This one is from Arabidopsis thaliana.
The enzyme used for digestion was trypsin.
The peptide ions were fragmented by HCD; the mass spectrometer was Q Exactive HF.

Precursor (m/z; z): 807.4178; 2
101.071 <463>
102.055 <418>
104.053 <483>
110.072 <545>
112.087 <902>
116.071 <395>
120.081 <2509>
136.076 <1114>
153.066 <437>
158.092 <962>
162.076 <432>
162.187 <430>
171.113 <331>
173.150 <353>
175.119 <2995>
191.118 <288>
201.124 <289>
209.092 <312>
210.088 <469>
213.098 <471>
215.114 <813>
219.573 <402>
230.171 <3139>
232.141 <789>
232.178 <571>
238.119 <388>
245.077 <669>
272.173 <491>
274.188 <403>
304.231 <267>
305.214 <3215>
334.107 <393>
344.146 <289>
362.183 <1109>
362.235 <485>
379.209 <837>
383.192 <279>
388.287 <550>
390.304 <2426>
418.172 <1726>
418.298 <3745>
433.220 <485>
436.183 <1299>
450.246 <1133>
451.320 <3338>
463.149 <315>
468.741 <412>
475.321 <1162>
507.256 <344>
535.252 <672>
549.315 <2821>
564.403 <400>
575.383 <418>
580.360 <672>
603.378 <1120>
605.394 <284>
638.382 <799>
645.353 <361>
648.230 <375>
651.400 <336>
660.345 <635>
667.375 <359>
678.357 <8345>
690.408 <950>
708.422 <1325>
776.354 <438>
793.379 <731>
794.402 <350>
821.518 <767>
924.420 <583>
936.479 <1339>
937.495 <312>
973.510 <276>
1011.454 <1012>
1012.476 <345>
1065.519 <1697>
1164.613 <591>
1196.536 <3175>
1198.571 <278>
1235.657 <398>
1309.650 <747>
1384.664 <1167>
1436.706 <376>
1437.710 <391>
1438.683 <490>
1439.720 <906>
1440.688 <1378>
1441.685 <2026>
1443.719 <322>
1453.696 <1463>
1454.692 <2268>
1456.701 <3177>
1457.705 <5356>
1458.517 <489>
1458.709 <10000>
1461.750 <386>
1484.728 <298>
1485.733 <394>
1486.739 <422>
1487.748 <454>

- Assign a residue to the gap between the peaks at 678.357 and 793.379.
  A residue mass of 115.027, that of aspartate (D), matches the observed gap of 115.022.

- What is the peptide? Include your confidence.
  {"[TMTpro]-IGQSMDEVAFGR": "confident, 99%"}

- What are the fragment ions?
  101.07 = Q immonium | 102.06 = E immonium | 104.05 = M immonium | 112.09 = R-NH3 immonium | 120.08 = F immonium | 158.09 = y1-NH3+ | 175.12 = y1+ | 215.11 = y2-NH3+ | 232.14 = y2+ | 305.21 = intact tag | 334.11 = int(SMD) | 344.15 = int(DEV) | 362.18 = y3-NH3+ | 379.21 = y3+ | 390.30 = a1+ | 418.30 = b1+ | 433.22 = y4-NH3+ | 450.25 = y4+ | 463.15 = int(SMDE) | 475.32 = b2+ | 549.32 = y5+ | 575.38 = a3+ | 603.38 = b3+ | 660.35 = y6-H2O+ | 678.36 = y6+ | 690.41 = b4+ | 776.35 = y7-NH3+ | 793.38 = y7+ | 924.42 = y8+ | 936.48 = b6+ | 1011.45 = y9+ | 1065.52 = b7+ | 1196.54 = y11+ | 1439.72 = b11+

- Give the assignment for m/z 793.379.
  m/z 793.379 represents y7+, namely the last 7 residues (DEVAFGR), charge 1+.

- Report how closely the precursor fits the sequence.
  Theoretical m/z 807.4175; mass error +0.4 ppm.